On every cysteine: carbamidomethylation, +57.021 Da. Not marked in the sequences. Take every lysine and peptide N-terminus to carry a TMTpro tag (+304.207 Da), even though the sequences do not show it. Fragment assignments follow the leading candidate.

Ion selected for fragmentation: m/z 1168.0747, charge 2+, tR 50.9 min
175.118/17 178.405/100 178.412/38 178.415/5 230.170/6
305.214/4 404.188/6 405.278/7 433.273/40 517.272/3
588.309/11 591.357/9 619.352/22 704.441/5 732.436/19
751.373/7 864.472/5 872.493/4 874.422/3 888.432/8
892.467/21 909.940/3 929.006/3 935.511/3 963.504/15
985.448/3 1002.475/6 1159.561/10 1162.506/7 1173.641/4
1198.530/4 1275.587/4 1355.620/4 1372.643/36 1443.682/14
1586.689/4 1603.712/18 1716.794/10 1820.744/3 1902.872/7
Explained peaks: y1 +R (175.12); y3 +ND (404.19); y4 +I (517.27); y5 +A (588.31); y6 +Y (751.37); y7 +H (888.43); y8 +N (1002.48); y9 +C (1162.51); y10 +L (1275.59); y11 +P (1372.64); y12 +A (1443.68); y13 +C (1603.71); y14 +L (1716.79); y15 +W (1902.87); b1 +Q (433.27); b2 +W (619.35); b3 +L (732.44); b4 +C (892.47); b5 +A (963.50); b7 +PL (1173.64); b11++ (874.42); b12++ +A (909.94); y8-NH3 (985.45); y11-NH3 (1355.62); y13-NH3 (1586.69); a1 (405.28); a2 (591.36); a3 (704.44); a4 (864.47); a5 (935.51); prec-NH3++ (1159.56); whole tag (305.21)
Top candidate: QWLCAPLCNHYAINDR
Confidence: 99%
Mods: only the fixed ones
Chemical formula: C96[13C]7H156N28[15N]2O28S2
Mass error: +1.1 ppm
Matched intensity: 67%
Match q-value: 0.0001
From protein: DNA mismatch repair protein Msh6 (MSH6, P52701)
Protein positions: 776-791
Taxon: Homo sapiens
Measured neutral mass: 2334.135 Da

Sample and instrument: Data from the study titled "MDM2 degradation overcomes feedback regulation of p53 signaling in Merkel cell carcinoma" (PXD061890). The biological material was derived from Homo sapiens. Proteins were subjected to digestion with trypsin. Fragment spectra were generated by HCD and measured on Orbitrap Fusion Lumos.